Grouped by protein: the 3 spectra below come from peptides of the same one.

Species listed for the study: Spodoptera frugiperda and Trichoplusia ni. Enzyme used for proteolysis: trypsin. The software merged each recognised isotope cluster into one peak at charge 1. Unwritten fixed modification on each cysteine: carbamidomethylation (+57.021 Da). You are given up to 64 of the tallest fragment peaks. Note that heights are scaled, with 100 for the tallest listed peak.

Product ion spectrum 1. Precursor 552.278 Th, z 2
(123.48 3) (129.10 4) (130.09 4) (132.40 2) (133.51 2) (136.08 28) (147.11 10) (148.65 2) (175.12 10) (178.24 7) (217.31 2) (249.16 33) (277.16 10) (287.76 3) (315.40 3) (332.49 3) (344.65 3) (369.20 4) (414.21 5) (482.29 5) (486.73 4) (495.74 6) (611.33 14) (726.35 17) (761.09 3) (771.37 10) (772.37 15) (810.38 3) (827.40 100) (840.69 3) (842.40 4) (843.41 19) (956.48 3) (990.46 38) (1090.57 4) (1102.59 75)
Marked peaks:
- y1, 175.12
- y3, 369.20
- y4, 482.29
- y5, 611.33
- y6, 726.35
- y7, 827.40
- y7^2+, 414.21
- y8, 990.46
- y8^2+, 495.74
- b2, 277.16
- y7-NH3, 810.38
- y8-H2O^2+, 486.73
- a2, 249.16
- imm. Y, 136.08
Sequence: IYTDELGHR
How sure: secure, 99%
Next best: none

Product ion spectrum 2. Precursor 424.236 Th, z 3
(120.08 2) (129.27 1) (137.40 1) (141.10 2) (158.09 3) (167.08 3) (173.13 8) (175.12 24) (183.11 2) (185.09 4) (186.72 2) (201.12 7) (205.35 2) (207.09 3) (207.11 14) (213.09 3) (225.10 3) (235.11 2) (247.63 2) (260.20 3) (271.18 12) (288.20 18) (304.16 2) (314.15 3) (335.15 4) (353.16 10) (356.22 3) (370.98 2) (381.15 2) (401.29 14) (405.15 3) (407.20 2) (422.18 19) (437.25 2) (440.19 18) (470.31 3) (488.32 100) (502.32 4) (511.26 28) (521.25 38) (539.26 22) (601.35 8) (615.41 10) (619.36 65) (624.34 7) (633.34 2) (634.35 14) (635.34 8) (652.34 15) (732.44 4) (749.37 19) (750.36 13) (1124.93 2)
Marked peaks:
- y1, 175.12
- y2, 288.20
- y3, 401.29
- y4, 488.32
- y5, 619.36
- y6, 732.44
- b3, 353.16
- b4, 440.19
- b5, 539.26
- b6, 652.34
- y1-NH3, 158.09
- y2-NH3, 271.18
- y4-H2O, 470.31
- y5-H2O, 601.35
- b3-H2O, 335.15
- b4-H2O, 422.18
- b5-H2O, 521.25
- a5, 511.26
- a6, 624.34
- internal SL-CO, 173.13
- internal SL-H2O, 183.11
- internal SL, 201.12
- internal HS-H2O, 207.09
- internal HS, 225.10
- internal HSVL, 437.25
Sequence: SQHSVLMSLLR
How sure: secure, 99%
Next best: none

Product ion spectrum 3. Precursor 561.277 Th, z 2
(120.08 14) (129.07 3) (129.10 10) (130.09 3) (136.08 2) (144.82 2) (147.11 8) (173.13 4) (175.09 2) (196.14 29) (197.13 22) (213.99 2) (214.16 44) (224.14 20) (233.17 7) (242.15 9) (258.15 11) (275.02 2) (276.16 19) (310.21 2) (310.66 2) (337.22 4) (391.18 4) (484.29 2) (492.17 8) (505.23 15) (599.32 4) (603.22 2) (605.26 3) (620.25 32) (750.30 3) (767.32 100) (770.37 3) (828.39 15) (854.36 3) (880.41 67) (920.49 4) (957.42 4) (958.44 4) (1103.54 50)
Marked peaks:
- y1, 147.11
- y2, 276.16
- y3, 391.18
- y4, 505.23
- y5, 620.25
- y6, 767.32
- y7, 880.41
- b2, 242.15
- y1-H2O, 129.10
- y1-NH3, 130.09
- y2-H2O, 258.15
- y5-NH3, 603.22
- y6-NH3, 750.30
- b2-H2O, 224.14
- b3-H2O, 337.22
- b4-H2O, 484.29
- b5-H2O, 599.32
- b7-H2O, 828.39
- b8-H2O, 957.42
- a2, 214.16
- internal FDND, 492.17
- imm. F, 120.08
Sequence: QIIFDNDEK
How sure: secure, 99%
Next best: none

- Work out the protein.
  Uncharacterized protein LOC113496305 (LOC113496305, A0A7E5VSC8, Trichoplusia ni).